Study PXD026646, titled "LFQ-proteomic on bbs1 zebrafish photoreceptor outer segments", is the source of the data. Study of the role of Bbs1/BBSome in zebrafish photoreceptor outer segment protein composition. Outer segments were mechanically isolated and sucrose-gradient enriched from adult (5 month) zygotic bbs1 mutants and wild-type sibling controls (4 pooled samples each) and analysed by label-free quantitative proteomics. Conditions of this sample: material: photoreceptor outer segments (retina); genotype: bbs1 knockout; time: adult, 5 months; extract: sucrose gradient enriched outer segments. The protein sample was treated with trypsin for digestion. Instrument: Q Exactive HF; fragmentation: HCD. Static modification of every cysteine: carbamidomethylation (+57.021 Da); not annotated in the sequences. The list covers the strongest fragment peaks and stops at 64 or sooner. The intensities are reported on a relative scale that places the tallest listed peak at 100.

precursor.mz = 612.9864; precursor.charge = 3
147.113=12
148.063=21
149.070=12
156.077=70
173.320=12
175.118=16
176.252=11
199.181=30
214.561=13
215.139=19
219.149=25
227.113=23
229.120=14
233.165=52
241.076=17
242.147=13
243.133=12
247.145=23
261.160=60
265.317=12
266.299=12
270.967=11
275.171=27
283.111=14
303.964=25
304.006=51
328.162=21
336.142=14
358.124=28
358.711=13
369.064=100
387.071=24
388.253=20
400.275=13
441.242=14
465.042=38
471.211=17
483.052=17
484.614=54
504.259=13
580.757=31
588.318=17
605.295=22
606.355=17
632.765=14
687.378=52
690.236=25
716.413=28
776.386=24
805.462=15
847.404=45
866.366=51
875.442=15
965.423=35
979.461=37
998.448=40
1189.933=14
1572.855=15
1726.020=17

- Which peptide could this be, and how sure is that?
    EILHLQAGQCGNQIGAK: 0.99

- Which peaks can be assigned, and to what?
  147.11 (y1); 215.14 (a2); 243.13 (b2); 247.15 (b4++); 275.17 (y3); 358.71 (b6-H2O++); 388.25 (y4); 606.36 (b5); 687.38 (y7); 716.41 (b6-H2O); 805.46 (b7); 847.40 (y8)

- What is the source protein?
  Tubulin beta chain (wu:fj33a08, Q6PE34), residues 3 to 19.

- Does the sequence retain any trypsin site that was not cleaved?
  The peptide contains none.

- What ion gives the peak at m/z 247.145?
  Identity of m/z 247.145: b4++ - the first 4 residues (EILH), charge 2+.

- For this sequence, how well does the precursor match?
  Compared with the calculated m/z (612.9843), the error amounts to +3.3 ppm.